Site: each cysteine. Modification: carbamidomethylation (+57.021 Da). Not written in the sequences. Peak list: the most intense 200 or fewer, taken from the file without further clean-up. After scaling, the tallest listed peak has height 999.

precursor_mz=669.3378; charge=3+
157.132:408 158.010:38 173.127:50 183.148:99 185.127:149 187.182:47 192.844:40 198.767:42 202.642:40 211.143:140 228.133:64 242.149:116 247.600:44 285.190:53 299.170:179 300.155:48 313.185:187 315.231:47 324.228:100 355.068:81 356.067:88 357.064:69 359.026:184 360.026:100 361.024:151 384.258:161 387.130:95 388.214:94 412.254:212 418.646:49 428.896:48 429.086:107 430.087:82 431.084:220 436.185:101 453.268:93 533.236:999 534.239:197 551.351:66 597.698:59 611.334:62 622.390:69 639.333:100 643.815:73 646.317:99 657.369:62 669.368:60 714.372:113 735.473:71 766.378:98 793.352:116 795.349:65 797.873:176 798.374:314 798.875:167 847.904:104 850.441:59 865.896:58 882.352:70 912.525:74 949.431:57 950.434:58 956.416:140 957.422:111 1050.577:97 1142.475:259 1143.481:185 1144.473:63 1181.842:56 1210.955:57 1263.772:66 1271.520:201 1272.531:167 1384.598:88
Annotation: y3 at 436.185; y4 at 533.236; y5 at 646.317; y6 at 793.352; y7 at 956.416; y9 at 1142.475; y10 at 1271.520; y11 at 1384.598; y13++ at 797.873; b2 at 185.127; b3 at 242.149; b4 at 313.185; b5 at 412.254; b7 at 622.390; b8 at 735.473; b11 at 1050.577; a2 at 157.132; a4 at 285.190; a5 at 384.258; internal-PL-CO at 183.148; internal-PL at 211.143; internal-GAV at 228.133; internal-IQ[+0.9840]G at 300.155; internal-PLI at 324.228; internal-PCE at 387.130; internal-PLIQ[+0.9840] at 453.268; internal-PLIQ[+0.9840]GE at 639.333; y4 M+1 at 534.239; y13++ M+1 at 798.374; y13++ M+2 at 798.875; y7 M+1 at 957.422; y9 M+1 at 1143.481; y10 M+1 at 1272.531
Suggested sequence: AIGAVPLIQ[+0.9840]GEYM[+15.9949]IPCEK (0.99)
Monoisotopic mass: 2004.9900 Da | Error: +0.8 ppm | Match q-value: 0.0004 | Protein match: Cathepsin D (CTSD, P07339) | Measured neutral mass: 2004.992 Da | Stretches of unproven order: A1-I2, P6-L7, G10-E11, C16-K18

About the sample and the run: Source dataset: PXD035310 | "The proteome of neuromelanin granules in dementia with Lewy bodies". The sample is from Homo sapiens. Proteolysis: trypsin. Acquisition details: instrument Orbitrap Fusion Lumos, fragmentation HCD.